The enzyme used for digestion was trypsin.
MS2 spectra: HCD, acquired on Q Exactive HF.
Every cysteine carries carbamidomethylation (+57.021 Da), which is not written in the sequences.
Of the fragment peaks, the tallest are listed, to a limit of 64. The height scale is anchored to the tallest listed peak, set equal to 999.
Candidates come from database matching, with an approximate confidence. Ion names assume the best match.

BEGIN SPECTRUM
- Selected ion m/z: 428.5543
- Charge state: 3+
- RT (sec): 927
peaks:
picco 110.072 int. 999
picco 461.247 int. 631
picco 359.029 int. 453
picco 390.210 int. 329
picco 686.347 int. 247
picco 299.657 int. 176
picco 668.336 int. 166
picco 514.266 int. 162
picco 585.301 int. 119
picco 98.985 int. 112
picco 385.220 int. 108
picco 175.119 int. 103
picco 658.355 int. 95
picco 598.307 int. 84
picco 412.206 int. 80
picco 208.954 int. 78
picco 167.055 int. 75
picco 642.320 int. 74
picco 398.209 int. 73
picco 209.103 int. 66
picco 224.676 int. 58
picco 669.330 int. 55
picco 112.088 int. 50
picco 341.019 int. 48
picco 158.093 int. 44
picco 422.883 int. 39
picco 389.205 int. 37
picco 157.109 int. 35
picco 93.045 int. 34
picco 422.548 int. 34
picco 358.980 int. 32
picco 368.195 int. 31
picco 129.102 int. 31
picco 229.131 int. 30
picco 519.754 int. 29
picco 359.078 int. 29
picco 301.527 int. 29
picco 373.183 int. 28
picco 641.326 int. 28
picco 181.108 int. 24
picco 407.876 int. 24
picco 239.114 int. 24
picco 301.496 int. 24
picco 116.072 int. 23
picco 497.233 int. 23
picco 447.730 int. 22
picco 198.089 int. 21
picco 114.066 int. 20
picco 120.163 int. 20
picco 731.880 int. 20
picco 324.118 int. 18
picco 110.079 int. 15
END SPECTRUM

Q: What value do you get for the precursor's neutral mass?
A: Subtract 1.00728 from the m/z and multiply the result by 3: 1282.641 Da.

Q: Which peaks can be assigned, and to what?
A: 175.12 (y1+), 390.21 (y4+), 461.25 (y5+), 598.31 (y6+), 299.66 (y6++), 385.22 (b3+), 514.27 (b4+), 585.30 (b5+), 686.35 (b6+), 412.21 (b7++), 447.73 (b8++), 519.75 (b10++), 157.11 (y1-H2O+), 158.09 (y1-NH3+), 229.13 (y2-NH3+), 373.18 (y4-NH3+), 368.20 (b3-NH3+), 497.23 (b4-NH3+), 668.34 (b6-H2O+), 658.36 (a6+), 422.55 (prec-H2O+++), 422.88 (prec-NH3+++), 181.11 (int HA-CO), 209.10 (int HA), 239.11 (int TH), 110.07 (H immonium), 112.09 (R-NH3 immonium)

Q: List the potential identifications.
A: RIDEATHAGSAR
Conf.: confident, 99%

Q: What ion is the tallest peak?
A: The ion observed at m/z 110.072 is H immonium. It represents the immonium ion of histidine.

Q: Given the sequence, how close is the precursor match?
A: The calculated m/z equals 428.5532; accordingly, the error equals +2.5 ppm.

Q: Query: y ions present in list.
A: y1, y4, y5 and y6.

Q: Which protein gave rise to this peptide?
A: Acyl-CoA carboxylase subunit beta (OGH68_23080, A0ABY6IAN4), residues 27 to 38.